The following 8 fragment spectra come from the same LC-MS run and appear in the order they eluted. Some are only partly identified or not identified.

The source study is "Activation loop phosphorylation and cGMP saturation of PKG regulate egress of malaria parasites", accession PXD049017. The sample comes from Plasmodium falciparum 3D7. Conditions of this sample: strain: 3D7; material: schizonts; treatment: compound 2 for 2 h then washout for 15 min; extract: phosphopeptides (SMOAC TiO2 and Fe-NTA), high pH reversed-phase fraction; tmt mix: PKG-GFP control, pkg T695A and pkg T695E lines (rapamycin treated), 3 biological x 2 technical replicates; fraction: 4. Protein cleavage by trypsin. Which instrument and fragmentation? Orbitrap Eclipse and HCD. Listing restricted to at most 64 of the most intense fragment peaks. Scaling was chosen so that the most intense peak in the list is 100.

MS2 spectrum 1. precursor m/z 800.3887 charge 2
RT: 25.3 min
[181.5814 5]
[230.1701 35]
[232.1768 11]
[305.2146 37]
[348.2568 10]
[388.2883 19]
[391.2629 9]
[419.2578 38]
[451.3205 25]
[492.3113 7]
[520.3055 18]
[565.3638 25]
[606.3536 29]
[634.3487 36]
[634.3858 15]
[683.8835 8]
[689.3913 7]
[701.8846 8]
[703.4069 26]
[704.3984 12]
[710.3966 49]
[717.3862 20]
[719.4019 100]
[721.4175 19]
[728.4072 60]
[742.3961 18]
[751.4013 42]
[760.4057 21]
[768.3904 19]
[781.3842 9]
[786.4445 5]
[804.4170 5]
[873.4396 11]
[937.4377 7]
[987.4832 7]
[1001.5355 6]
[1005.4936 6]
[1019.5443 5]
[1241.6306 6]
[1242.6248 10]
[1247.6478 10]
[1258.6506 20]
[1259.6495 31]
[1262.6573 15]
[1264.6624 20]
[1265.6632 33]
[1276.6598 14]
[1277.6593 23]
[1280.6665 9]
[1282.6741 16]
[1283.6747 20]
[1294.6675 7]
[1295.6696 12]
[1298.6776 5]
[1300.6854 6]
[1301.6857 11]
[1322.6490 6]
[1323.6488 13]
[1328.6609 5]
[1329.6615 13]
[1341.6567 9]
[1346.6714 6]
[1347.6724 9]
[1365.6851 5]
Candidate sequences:
#1 [+304.2071]-NTNM[+15.9949]SS[+79.9663]NK[+304.2071] (0.90)
#2 [+304.2071]-NTNM[+15.9949]S[+79.9663]SNK[+304.2071] (0.10)
Localization is not certain.
Error: +0.5 ppm
Fragment matches for the leading candidate:
451.3205  y1
565.3638  y2
419.2578  b1
520.3055  b2
634.3487  b3
781.3842  b4
634.3858  y3-H3PO4
721.4175  y4-H3PO4
717.3862  b4-CH4SO
804.4170  b5-CH4SO
937.4377  b6-H3PO4
391.2629  a1
492.3113  a2
606.3536  a3
751.4013  precursor-H3PO4++
768.3904  precursor-CH4SO++
305.2146  cleaved tag

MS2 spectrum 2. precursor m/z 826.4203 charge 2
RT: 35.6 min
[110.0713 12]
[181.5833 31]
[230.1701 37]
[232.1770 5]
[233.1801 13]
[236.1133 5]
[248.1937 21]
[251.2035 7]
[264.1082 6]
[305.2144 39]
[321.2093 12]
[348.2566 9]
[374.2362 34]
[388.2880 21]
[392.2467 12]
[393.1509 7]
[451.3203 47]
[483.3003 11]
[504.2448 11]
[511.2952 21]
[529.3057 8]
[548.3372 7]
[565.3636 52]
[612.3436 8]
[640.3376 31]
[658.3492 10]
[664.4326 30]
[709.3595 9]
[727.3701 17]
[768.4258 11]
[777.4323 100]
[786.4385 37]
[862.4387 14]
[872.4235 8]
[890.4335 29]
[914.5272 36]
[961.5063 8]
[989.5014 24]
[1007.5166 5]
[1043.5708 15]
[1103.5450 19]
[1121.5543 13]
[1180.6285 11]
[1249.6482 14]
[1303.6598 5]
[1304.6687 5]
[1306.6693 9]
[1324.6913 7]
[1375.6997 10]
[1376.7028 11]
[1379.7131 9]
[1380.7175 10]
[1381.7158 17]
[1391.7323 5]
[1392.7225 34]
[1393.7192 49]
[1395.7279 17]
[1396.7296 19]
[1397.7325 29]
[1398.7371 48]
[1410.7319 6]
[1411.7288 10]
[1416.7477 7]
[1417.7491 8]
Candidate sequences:
#1 [+304.2071]-S[+79.9663]HESYVNK[+304.2071] (0.95)
#2 [+304.2071]-SHES[+79.9663]YVNK[+304.2071] (0.05)
Localization is not certain.
Error: -0.2 ppm
Fragment matches for the leading candidate:
451.3203  y1
565.3636  y2
664.4326  y3
914.5272  y5
1043.5708  y6
1180.6285  y7
548.3372  y2-NH3
511.2952  b2-H3PO4
640.3376  b3-H3PO4
727.3701  b4-H3PO4
890.4335  b5-H3PO4
989.5014  b6-H3PO4
1103.5450  b7-H3PO4
777.4323  precursor-H3PO4++
110.0713  imm. H
305.2144  cleaved tag

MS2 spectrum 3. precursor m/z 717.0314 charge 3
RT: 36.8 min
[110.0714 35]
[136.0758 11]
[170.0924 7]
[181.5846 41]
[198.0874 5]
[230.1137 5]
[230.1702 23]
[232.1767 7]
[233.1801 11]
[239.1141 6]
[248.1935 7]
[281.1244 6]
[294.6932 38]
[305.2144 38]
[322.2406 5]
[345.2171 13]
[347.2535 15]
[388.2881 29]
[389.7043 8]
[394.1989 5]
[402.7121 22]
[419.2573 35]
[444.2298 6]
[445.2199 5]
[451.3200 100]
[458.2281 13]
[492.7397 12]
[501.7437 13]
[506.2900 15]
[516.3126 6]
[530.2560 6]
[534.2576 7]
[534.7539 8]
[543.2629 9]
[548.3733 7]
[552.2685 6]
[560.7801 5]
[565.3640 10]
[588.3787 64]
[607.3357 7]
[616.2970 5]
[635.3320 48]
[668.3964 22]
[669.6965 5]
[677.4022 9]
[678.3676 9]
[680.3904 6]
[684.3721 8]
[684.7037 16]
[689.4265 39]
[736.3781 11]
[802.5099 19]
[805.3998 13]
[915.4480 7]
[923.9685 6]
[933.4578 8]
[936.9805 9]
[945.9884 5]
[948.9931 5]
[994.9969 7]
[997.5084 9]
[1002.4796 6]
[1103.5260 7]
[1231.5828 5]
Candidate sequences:
#1 [+304.2071]-NSETS[+79.9663]QSTQLTHK[+304.2071] (0.75)
#2 [+304.2071]-NSETSQS[+79.9663]TQLTHK[+304.2071] (0.20)
Localization is not certain.
Fragment matches for the leading candidate:
451.3200  y1
588.3787  y2
294.6932  y2++
689.4265  y3
345.2171  y3++
802.5099  y4
516.3126  y6++
419.2573  b1
506.2900  b2
635.3320  b3
736.3781  b4
805.3998  b5-H3PO4
933.4578  b6-H3PO4
607.3357  a3
684.3721  precursor-H3PO4+++
230.1137  internal TQ
239.1141  internal TH
110.0714  imm. H
305.2144  cleaved tag
684.7037  precursor-H3PO4+++ iso1

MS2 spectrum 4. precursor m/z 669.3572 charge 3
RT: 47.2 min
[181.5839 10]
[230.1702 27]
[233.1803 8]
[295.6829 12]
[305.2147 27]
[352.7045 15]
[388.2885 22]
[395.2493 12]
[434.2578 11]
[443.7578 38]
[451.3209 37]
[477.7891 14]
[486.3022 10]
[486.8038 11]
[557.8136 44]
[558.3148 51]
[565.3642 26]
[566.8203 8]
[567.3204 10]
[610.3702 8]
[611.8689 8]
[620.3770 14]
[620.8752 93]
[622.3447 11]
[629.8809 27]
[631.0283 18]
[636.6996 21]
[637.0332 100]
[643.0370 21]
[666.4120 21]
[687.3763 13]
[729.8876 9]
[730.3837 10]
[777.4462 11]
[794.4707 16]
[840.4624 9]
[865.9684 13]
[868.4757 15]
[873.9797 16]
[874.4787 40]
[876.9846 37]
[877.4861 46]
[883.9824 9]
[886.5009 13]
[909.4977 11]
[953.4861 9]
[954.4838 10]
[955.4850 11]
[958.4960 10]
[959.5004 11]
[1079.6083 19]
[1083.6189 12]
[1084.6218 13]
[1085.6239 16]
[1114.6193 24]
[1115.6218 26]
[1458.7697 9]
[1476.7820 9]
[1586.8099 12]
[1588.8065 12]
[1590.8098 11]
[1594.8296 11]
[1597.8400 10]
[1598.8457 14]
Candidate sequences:
#1 [+304.2071]-ERNIS[+79.9663]IDQTNK[+304.2071] (0.99)
Error: +0.4 ppm
Fragment matches:
451.3209  y1
565.3642  y2
666.4120  y3
794.4707  y4
909.4977  y5
434.2578  b1
295.6829  b2++
352.7045  b3++
777.4462  y4-NH3
687.3763  b3-NH3
886.5009  b5-H3PO4
443.7578  b5-H3PO4++
1114.6193  b7-H3PO4
557.8136  b7-H3PO4++
636.6996  precursor-H3PO4+++
305.2147  cleaved tag
558.3148  b7-H3PO4++ iso1
1115.6218  b7-H3PO4 iso1

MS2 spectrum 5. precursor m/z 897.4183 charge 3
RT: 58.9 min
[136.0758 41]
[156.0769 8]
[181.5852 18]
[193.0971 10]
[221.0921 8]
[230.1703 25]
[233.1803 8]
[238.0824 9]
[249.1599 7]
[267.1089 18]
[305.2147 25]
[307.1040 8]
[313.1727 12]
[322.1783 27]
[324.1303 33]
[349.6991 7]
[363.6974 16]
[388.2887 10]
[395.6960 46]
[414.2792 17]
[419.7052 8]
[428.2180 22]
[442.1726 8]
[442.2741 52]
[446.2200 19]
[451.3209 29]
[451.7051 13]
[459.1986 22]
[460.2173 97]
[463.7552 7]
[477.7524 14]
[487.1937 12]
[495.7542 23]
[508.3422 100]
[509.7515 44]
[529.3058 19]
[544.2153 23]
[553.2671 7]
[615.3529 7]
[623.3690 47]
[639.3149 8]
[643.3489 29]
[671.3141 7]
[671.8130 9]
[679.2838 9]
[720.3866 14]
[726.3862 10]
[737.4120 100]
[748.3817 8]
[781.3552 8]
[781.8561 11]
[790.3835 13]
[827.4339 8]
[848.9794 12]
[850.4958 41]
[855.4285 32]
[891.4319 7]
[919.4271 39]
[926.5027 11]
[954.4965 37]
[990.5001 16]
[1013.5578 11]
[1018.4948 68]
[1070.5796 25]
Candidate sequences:
#1 [+304.2071]-HSNM[+15.9949]EVSS[+79.9663]QGYGYINDGK[+304.2071] (0.80)
#2 [+304.2071]-HSNM[+15.9949]EVSSQGY[+79.9663]GYINDGK[+304.2071] (0.15)
Localization is not certain.
Fragment matches for the leading candidate:
451.3209  y1
508.3422  y2
623.3690  y3
737.4120  y4
850.4958  y5
1013.5578  y6
1070.5796  y7
442.2741  b1
529.3058  b2
643.3489  b3
322.1783  b3++
790.3835  b4
395.6960  b4++
919.4271  b5
460.2173  b5++
1018.4948  b6
509.7515  b6++
553.2671  b7++
720.3866  y4-NH3
313.1727  b3-H2O++
726.3862  b4-CH4SO
855.4285  b5-CH4SO
451.7051  b5-NH3++
954.4965  b6-CH4SO
414.2792  a1
615.3529  a3
891.4319  a5
990.5001  a6
193.0971  internal GY-CO
221.0921  internal GY
136.0758  imm. Y
305.2147  cleaved tag

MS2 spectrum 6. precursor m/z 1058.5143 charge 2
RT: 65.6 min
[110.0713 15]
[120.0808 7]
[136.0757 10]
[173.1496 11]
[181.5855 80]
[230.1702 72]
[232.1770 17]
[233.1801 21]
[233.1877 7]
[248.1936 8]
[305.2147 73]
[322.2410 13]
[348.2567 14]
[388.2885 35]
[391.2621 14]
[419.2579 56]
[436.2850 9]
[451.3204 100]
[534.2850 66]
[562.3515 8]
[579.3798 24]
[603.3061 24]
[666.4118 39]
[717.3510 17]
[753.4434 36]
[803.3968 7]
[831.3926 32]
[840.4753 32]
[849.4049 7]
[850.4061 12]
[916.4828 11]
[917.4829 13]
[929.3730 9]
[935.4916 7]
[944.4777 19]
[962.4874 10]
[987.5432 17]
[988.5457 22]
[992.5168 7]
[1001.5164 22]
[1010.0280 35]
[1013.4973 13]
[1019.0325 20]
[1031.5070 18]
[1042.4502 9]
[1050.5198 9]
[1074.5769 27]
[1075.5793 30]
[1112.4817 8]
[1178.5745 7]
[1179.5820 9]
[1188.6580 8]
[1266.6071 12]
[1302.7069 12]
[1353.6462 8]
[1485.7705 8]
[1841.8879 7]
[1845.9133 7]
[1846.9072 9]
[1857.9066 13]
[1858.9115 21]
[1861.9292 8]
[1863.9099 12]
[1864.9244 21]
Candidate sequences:
#1 [+304.2071]-NDS[+79.9663]NNLSFSSSQK[+304.2071] (0.99)
Error: +0.5 ppm
Fragment matches:
451.3204  y1
579.3798  y2
666.4118  y3
753.4434  y4
840.4753  y5
987.5432  y6
1074.5769  y7
419.2579  b1
534.2850  b2
929.3730  b5
1042.4502  b6
562.3515  y2-NH3
603.3061  b3-H3PO4
717.3510  b4-H3PO4
831.3926  b5-H3PO4
944.4777  b6-H3PO4
1031.5070  b7-H3PO4
1178.5745  b8-H3PO4
391.2621  a1
120.0808  imm. F
305.2147  cleaved tag
1075.5793  y7 iso1
1179.5820  b8-H3PO4 iso1

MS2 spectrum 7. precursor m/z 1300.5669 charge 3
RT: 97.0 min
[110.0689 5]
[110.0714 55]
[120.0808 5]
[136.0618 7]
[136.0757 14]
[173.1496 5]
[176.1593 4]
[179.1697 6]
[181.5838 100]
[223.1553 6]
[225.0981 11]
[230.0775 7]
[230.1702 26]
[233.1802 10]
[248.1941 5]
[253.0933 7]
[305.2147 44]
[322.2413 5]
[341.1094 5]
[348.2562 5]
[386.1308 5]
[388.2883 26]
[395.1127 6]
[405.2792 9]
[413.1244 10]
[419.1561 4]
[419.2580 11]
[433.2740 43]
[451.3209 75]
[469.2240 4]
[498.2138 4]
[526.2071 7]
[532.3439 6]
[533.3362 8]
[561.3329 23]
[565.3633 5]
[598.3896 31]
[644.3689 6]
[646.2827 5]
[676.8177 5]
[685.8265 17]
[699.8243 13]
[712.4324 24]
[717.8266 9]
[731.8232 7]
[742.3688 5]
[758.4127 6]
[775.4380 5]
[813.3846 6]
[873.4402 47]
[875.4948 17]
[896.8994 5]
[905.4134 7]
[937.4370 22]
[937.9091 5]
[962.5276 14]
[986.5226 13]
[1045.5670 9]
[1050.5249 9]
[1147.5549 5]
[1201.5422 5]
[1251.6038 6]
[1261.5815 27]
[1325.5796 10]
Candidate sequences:
#1 [+304.2071]-QQM[+15.9949]NDIC[+57.0215]DHINS[+79.9663]DSFIEDNNM[+15.9949]SYNFK[+304.2071] (0.50)
#2 [+304.2071]-QQM[+15.9949]NDIC[+57.0215]DHINSDS[+79.9663]FIEDNNM[+15.9949]SYNFK[+304.2071] (0.40)
Localization is not certain.
Fragment matches for the leading candidate:
451.3209  y1
598.3896  y2
712.4324  y3
875.4948  y4
962.5276  y5
433.2740  b1
561.3329  b2
937.4370  b5
1050.5249  b6
1325.5796  b8
731.8232  b9++
1045.5670  y6-CH4SO
644.3689  b3-CH4SO
758.4127  b4-CH4SO
873.4402  b5-CH4SO
986.5226  b6-CH4SO
1261.5815  b8-CH4SO
405.2792  a1
533.3362  a2
225.0981  internal DH-CO
230.0775  internal ND
253.0933  internal DH
413.1244  internal C[+57.0215]DH
526.2071  internal IC[+57.0215]DH
110.0714  imm. H
120.0808  imm. F
136.0757  imm. Y
305.2147  cleaved tag

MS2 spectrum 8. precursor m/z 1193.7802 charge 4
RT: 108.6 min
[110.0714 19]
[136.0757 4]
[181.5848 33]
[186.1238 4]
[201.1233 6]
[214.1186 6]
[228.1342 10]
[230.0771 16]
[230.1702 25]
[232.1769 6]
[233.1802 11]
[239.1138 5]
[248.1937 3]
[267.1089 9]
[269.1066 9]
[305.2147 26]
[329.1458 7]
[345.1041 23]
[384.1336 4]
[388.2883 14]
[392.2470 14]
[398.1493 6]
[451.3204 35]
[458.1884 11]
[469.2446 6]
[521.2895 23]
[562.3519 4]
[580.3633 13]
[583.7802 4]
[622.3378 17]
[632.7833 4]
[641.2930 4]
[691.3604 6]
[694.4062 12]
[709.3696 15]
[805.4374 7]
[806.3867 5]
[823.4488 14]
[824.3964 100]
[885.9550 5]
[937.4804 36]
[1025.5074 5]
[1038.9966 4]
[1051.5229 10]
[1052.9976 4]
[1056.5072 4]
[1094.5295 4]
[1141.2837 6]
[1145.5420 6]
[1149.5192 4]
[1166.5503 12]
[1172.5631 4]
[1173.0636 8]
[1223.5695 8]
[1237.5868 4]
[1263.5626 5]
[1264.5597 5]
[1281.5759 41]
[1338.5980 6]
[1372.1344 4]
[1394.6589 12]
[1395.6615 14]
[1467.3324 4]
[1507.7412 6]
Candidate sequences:
#1 [+304.2071]-SETSDINDDLINVDMHEFS[+79.9663]NNEK[+304.2071]DES[+79.9663]SDENEK[+304.2071] (0.95)
Error: +1.9 ppm
Fragment matches:
451.3204  y1
580.3633  y2
694.4062  y3
823.4488  y4
1025.5074  y6
392.2470  b1
521.2895  b2
622.3378  b3
709.3696  b4
824.3964  b5
937.4804  b6
1051.5229  b7
1166.5503  b8
1281.5759  b9
1394.6589  b10
1507.7412  b11
562.3519  y2-H2O
805.4374  y4-H2O
1094.5295  y7-H3PO4
1223.5695  y8-H3PO4
1338.5980  y9-H3PO4
885.9550  y10-H3PO4++
691.3604  b4-H2O
806.3867  b5-H2O
1149.5192  b8-NH3
1263.5626  b9-H2O
1264.5597  b9-NH3
186.1238  internal NV-CO
214.1186  internal NV
228.1342  internal IN
230.0771  internal ND
239.1138  internal HE-CO
267.1089  internal HE
269.1066  internal MH
329.1458  internal NVD
345.1041  internal NDD
384.1336  internal DMH
398.1493  internal MHE
458.1884  internal DIND
110.0714  imm. H
305.2147  cleaved tag
1395.6615  b10 iso1